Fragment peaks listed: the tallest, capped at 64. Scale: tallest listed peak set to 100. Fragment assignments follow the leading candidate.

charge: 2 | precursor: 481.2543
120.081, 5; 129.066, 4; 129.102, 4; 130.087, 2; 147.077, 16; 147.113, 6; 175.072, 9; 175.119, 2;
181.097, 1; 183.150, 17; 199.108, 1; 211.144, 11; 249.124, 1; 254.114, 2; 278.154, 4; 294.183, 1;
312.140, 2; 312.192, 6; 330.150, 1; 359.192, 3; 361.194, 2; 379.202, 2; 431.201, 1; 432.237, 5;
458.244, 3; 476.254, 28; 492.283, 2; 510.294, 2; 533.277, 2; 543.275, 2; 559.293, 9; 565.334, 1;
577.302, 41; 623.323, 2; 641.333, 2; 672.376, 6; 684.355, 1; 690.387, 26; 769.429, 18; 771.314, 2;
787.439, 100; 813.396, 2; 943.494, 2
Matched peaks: 129.102 is y1-H2O; 130.087 is y1-NH3; 147.077 is a2; 147.113 is y1; 175.072 is b2; 181.097 is internal TP-H2O; 183.150 is internal PL-CO; 199.108 is internal TP; 211.144 is internal PL; 254.114 is b3-H2O; 278.154 is y2; 294.183 is internal PLT-H2O; 312.140 is internal PTM-H2O; 312.192 is internal PLT; 330.150 is internal PTM; 361.194 is y3-H2O; 379.202 is y3; 458.244 is y4-H2O; 476.254 is y4; 510.294 is internal PLTPT; 559.293 is y5-H2O; 577.302 is y5; 641.333 is internal PLTPTM; 672.376 is y6-H2O; 684.355 is b7; 690.387 is y6; 769.429 is y7-H2O; 787.439 is y7
ID: SSPLTPTMK
Est. probability: 0.99
Modifications: none | Mass error: -1.0 ppm | Matched intensity: 90% | Cleavages seen: 7 of 8 | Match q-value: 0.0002 | Taxon: Trichoplusia ni | Precursor neutral mass: 960.494 Da

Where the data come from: The study's record names Spodoptera frugiperda and Trichoplusia ni. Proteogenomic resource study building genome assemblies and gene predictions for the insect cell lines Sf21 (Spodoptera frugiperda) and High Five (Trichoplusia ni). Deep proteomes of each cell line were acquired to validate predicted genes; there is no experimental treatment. Conditions of this sample: strain: High Five; material: cells; extract: tryptic peptides, high pH reversed-phase prefractionated; method: MaxQuant Andromeda peak list, HCD FTMS. The protease used was trypsin. Fragment m/z values are singly charged equivalents where a charge could be assigned, and as recorded otherwise.